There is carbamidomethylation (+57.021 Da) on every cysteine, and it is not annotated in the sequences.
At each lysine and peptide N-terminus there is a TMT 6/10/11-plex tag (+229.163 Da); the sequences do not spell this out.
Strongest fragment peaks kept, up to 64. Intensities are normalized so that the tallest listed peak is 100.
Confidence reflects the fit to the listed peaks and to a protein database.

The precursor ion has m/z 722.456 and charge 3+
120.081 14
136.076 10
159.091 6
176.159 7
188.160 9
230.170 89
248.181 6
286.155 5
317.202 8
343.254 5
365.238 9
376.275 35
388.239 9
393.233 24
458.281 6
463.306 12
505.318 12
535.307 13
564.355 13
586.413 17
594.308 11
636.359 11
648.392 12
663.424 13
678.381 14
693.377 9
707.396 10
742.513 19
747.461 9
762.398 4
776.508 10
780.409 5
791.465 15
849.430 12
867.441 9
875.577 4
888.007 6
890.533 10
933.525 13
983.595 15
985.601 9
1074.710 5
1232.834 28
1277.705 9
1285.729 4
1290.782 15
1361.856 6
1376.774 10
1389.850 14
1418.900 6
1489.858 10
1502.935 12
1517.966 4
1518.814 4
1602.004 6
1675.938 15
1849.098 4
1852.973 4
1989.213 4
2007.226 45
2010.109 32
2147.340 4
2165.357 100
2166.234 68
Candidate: SAFLVADKVIVTSK (confidence 0.99)
Explained intensity: 47%; From protein: Endoplasmin (HSP90B1, P14625); Position in protein: 201-214; Order not shown by the fragments: A6-D7
Annotation: 376.275: y1, 463.306: y2, 564.355: y3, 663.424: y4, 776.508: y5, 875.577: y6, 1232.834: y7, 1418.900: y9, 1517.966: y10, 317.202: b1, 388.239: b2, 535.307: b3, 648.392: b4, 747.461: b5, 933.525: b7, 1290.782: b8, 1389.850: b9, 1502.935: b10, 1602.004: b11, 1361.856: a9, 2165.357: p, 120.081: imm. F, 230.170: tag ion

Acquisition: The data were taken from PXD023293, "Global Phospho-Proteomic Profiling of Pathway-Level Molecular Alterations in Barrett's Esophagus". The biological source of the sample is Homo sapiens. The sample: material: esophageal biopsy; multiplexed: Barrett's esophagus, paired adjacent normal and non-Barrett's control biopsies. Cleaved with trypsin. Measurements were performed with Q Exactive HF-X as the instrument. These are deconvoluted peaks, so an ion of higher charge, the precursor included, can appear at its 1+ m/z.